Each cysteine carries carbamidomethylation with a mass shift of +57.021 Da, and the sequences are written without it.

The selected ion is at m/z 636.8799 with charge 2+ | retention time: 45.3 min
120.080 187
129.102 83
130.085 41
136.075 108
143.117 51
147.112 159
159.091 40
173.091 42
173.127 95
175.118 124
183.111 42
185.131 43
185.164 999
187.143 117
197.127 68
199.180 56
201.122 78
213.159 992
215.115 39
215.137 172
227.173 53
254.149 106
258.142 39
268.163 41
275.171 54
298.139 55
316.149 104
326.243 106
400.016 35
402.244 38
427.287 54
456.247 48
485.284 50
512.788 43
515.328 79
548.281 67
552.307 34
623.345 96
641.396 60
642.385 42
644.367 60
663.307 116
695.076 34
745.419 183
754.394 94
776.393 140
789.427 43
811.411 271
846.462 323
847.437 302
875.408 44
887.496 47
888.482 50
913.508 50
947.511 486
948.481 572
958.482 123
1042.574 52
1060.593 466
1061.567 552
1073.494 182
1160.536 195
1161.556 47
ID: LVLTTTELNLR
Conf.: 99%
Next best: n/a
Elemental formula: C56H101N15O18; Precursor error: +0.3 ppm; Backbone bonds with an ion: 8 of 10; Precursor neutral mass: 1271.745 Da; Order not shown by the fragments: L1-V2, N9-L10
Marked peaks:
120.080 187 n/a
129.102 83 n/a
130.085 41 n/a
136.075 108 n/a
143.117 51 n/a
147.112 159 n/a
159.091 40 n/a
173.091 42 n/a
173.127 95 n/a
175.118 124 y1
183.111 42 n/a
185.131 43 n/a
185.164 999 a2
187.143 117 int(LT-CO)
197.127 68 int(LT-H2O)
199.180 56 n/a
201.122 78 n/a
213.159 992 b2
215.115 39 n/a
215.137 172 int(LT)
227.173 53 n/a
254.149 106 n/a
258.142 39 n/a
268.163 41 n/a
275.171 54 n/a
298.139 55 n/a
316.149 104 n/a
326.243 106 b3
400.016 35 n/a
402.244 38 y3
427.287 54 b4
456.247 48 n/a
485.284 50 n/a
512.788 43 n/a
515.328 79 y4
548.281 67 n/a
552.307 34 n/a
623.345 96 n/a
641.396 60 n/a
642.385 42 n/a
644.367 60 y5
663.307 116 n/a
695.076 34 n/a
745.419 183 y6
754.394 94 n/a
776.393 140 n/a
789.427 43 n/a
811.411 271 n/a
846.462 323 y7
847.437 302 n/a
875.408 44 n/a
887.496 47 n/a
888.482 50 n/a
913.508 50 n/a
947.511 486 y8
948.481 572 n/a
958.482 123 n/a
1042.574 52 y9-H2O
1060.593 466 y9
1061.567 552 n/a
1073.494 182 n/a
1160.536 195 n/a
1161.556 47 n/a

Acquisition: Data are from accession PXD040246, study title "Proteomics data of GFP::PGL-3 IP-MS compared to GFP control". The origin of the sample is Caenorhabditis elegans. enzyme=trypsin. Fragmentation: HCD; instrument: Orbitrap Exploris 480.